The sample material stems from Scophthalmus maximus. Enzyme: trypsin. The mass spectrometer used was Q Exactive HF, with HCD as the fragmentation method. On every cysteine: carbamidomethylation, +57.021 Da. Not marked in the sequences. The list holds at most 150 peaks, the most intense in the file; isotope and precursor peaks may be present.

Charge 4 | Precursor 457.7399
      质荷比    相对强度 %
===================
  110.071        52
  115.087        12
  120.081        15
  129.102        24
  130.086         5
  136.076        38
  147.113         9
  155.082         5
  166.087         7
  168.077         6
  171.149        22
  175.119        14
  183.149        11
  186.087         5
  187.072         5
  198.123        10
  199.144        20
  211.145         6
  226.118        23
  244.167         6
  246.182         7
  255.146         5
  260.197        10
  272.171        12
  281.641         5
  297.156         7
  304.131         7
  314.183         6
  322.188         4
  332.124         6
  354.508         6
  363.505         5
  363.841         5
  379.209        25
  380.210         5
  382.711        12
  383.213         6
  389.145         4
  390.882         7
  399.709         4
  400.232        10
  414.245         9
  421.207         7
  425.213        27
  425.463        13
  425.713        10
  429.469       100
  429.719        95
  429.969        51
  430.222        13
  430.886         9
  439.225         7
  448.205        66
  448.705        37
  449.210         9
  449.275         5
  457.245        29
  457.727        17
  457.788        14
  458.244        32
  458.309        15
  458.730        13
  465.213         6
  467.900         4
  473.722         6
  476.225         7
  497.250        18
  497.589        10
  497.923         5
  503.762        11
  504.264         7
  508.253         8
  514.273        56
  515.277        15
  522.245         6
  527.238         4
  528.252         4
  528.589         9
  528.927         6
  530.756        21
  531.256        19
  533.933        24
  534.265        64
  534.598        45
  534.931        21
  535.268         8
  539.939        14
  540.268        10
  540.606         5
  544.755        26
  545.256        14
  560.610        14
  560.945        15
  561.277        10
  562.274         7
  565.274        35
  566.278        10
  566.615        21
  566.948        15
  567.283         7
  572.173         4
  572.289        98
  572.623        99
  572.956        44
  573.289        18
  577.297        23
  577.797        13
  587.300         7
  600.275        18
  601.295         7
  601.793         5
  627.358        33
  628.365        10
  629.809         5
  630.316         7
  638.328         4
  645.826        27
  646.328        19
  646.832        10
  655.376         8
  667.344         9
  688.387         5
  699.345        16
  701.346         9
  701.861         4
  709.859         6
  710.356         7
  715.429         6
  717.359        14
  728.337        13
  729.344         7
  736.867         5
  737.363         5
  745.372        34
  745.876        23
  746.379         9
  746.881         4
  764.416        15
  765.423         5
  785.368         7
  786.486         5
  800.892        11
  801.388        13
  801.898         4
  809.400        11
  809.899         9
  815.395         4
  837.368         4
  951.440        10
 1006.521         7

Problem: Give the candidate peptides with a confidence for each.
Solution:
  LPQAQHFNQHINQPR: almost certain, 99%

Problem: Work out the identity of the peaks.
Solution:
110.071	imm H
120.081	imm F
175.119	y1
183.149	a2
211.145	b2
255.146	y2-NH3
272.171	y2
297.156	internal-PQA
314.183	y5²⁺
382.711	y6²⁺
383.213	y6²⁺ M+1
400.232	y3
425.213	internal-PQAQ
429.469	y14⁴⁺
429.719	y14⁴⁺ M+1
429.969	y14⁴⁺ M+2
430.222	y14⁴⁺ M+3
430.886	y10³⁺
497.250	y12³⁺
497.589	y12³⁺ M+1
497.923	y12³⁺ M+2
503.762	y8²⁺
504.264	y8²⁺ M+1
514.273	y4
515.277	y4 M+1
527.238	internal-QHFN
539.939	y13³⁺
540.268	y13³⁺ M+1
540.606	y13³⁺ M+2
562.274	internal-PQAQH
572.289	y14³⁺
572.623	y14³⁺ M+1
572.956	y14³⁺ M+2
573.289	y14³⁺ M+3
577.297	y9²⁺
577.797	y9²⁺ M+1
601.295	b10²⁺
601.793	b10²⁺ M+1
627.358	y5
628.365	y5 M+1
645.826	y10²⁺
646.328	y10²⁺ M+1
646.832	y10²⁺ M+2
701.346	y11-NH3²⁺
709.859	y11²⁺
710.356	y11²⁺ M+1
736.867	y12-NH3²⁺
737.363	y12-NH3²⁺ M+1
745.372	y12²⁺
745.876	y12²⁺ M+1
746.379	y12²⁺ M+2
746.881	y12²⁺ M+3
764.416	y6
765.423	y6 M+1
800.892	y13-NH3²⁺
801.388	y13-NH3²⁺ M+1
809.400	y13²⁺
809.899	y13²⁺ M+1
1006.521	y8
Apparently also in the isolation window: QGYGEGFR/2 at m/z 457.21, with b2 186.087, y2 322.188, y3 379.209, y4 508.253, y5 565.274, y6 728.337